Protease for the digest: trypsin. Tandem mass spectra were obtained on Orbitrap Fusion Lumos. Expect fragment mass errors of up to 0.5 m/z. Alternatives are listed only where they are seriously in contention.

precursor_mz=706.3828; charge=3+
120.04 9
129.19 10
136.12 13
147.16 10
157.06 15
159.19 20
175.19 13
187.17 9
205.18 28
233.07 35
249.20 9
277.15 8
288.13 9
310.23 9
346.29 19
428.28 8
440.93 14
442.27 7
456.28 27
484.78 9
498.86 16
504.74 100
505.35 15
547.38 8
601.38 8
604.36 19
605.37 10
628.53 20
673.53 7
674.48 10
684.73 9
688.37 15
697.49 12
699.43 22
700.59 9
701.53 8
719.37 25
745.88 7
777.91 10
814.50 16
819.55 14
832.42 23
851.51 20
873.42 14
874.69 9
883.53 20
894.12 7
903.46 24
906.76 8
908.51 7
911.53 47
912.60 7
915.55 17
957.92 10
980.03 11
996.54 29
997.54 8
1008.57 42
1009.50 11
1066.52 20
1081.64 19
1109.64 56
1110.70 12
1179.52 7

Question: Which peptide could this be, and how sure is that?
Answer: MAQGERPLILPPDAPMRPK (secure)

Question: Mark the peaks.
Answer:
m/z 147.16: y1
m/z 628.53: y5
m/z 699.43: y6
m/z 814.50: y7
m/z 911.53: y8
m/z 456.28: y8^2
m/z 1008.57: y9
m/z 504.74: y9^2
m/z 674.48: y12^2
m/z 894.12: y16^2
m/z 673.53: b6
m/z 883.53: b8
m/z 442.27: b8^2
m/z 996.54: b9
m/z 498.86: b9^2
m/z 1109.64: b10
m/z 745.88: b14^2
m/z 129.19: y1-H2O
m/z 175.19: a2
m/z 700.59: y6+i
m/z 912.60: y8+i
m/z 997.54: b9+i
m/z 1009.50: y9+i
m/z 1110.70: b10+i

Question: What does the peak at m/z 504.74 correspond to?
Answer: That's y9^2 at m/z 504.74, in other words the last 9 residues (PPDAPMRPK), charge 2+.

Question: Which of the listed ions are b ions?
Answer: b6, b8, b9, b10 and b14.

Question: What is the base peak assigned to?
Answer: The identity of the m/z 504.74 peak is y9^2: the last 9 residues (PPDAPMRPK), charge 2+.

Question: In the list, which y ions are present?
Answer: y1, y5, y6, y7, y8, y9, y12 and y16.